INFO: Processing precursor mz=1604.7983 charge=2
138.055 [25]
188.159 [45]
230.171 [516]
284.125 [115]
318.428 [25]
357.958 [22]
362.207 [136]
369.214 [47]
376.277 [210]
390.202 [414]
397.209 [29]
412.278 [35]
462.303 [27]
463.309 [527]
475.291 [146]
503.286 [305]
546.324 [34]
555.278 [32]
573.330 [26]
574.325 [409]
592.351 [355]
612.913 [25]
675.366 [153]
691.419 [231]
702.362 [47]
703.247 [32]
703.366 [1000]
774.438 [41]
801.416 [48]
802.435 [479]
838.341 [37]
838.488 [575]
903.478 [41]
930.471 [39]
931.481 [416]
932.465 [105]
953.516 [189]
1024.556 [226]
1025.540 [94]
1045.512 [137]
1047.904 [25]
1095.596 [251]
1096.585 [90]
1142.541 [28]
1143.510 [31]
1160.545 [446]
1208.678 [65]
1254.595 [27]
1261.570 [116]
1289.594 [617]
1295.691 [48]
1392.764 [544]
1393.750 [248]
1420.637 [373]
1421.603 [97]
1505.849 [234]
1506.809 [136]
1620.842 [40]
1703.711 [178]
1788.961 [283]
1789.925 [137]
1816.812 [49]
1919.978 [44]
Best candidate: [TMT6plex]-C[Carbamidomethyl]IAEVENDEMPADLPSLAADFVESK[TMT6plex] - 99%
Modifications: a TMT 6/10/11-plex tag on the N-terminus, carbamidomethylation on C1 and a TMT 6/10/11-plex tag on K25; Molecular formula: C133[13C]8H224N30[15N]2O48S2; Precursor mass error: +3.1 ppm; Cleavages seen: 22 of 24; Protein: Albumin (ALB, P02768); Protein positions: 313-337; Protein's organism: Homo sapiens; Observed mass: 3207.582 Da; Order taken from the database: P11-D13
Annotated peaks: 230.171 [whole tag], 284.125 [internal PAD], 362.207 [a1], 369.214 [internal PSLA], 376.277 [y1], 390.202 [b1], 397.209 [internal PADL], 463.309 [y2], 475.291 [a2], 503.286 [b2], 546.324 [a3], 555.278 [internal PSLAAD], 574.325 [b3], 592.351 [y3], 691.419 [y4], 703.366 [b4], 774.438 [a5], 802.435 [b5], 838.488 [y5], 903.478 [a6], 931.481 [b6], 953.516 [y6], 1024.556 [y7], 1045.512 [b7], 1095.596 [y8], 1142.541 [b8-H2O], 1143.510 [b8-NH3], 1160.545 [b8], 1208.678 [y9], 1289.594 [b9], 1295.691 [y10], 1392.764 [y11], 1420.637 [b10], 1505.849 [y12], 1788.961 [y15], 1816.812 [b14], 1919.978 [y16]

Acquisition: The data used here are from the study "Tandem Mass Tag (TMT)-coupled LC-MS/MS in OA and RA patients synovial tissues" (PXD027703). The sample was obtained from Homo sapiens. Sample conditions: run type: fraction series; material: synovial tissue; mixed groups: rheumatoid arthritis pools and osteoarthritis pools; extract: high pH reversed-phase peptide fraction. Protein digestion was performed with trypsin. Fragmentation: HCD; instrument: Q Exactive.